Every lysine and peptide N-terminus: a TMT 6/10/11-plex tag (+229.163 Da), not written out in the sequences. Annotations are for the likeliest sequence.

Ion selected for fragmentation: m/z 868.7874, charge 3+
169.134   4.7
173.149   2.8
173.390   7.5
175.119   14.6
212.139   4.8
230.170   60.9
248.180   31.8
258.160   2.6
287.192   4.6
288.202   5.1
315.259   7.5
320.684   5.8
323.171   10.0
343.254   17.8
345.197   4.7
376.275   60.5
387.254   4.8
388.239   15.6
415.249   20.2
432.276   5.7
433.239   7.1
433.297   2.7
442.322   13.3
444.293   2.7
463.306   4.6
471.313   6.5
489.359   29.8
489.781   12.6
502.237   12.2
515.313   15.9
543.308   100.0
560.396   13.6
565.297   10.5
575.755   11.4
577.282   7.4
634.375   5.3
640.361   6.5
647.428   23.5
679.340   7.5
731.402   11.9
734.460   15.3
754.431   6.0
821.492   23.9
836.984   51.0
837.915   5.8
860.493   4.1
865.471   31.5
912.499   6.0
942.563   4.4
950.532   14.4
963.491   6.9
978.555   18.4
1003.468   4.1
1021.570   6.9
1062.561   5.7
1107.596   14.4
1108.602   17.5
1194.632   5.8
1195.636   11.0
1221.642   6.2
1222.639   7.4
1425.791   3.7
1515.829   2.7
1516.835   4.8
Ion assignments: [(376.275, "y1+ +K"), (489.359, "y2+ +L"), (560.396, "y3+ +A"), (647.428, "y4+ +S"), (734.460, "y5+ +S"), (821.492, "y6+ +S"), (950.532, "y7+ +E"), (1021.570, "y8+ +A"), (1108.602, "y9+ +S"), (1195.636, "y10+ +S"), (287.192, "b1+ +G"), (415.249, "b2+ +Q"), (543.308, "b3+ +Q"), (640.361, "b4+ +P"), (865.471, "b6+ +PQ"), (978.555, "b7+ +L"), (1107.596, "b8+ +E"), (1221.642, "b9+ +N"), (387.254, "a2+"), (515.313, "a3+"), (323.171, "QPP internal"), (565.297, "PPQLE internal"), (679.340, "PPQLEN internal"), (230.170, "intact tag"), (1222.639, "b9+ M+1")]
Peptide: GQQPPQLENSTSSAESSSALK, probability 99%
Modifications: only the fixed ones
Theoretical neutral mass: 2603.3444 Da
Precursor error: -1.6 ppm
Backbone bonds with an ion: 18 of 20
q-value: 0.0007
Measured neutral mass: 2603.340 Da
Order not shown by the fragments: P5-Q6, S10-T11

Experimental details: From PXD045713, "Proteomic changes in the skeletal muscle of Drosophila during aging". Sample source (organism): Drosophila melanogaster. Digestion enzyme: trypsin. Instrument: Orbitrap Fusion (fragmentation by HCD).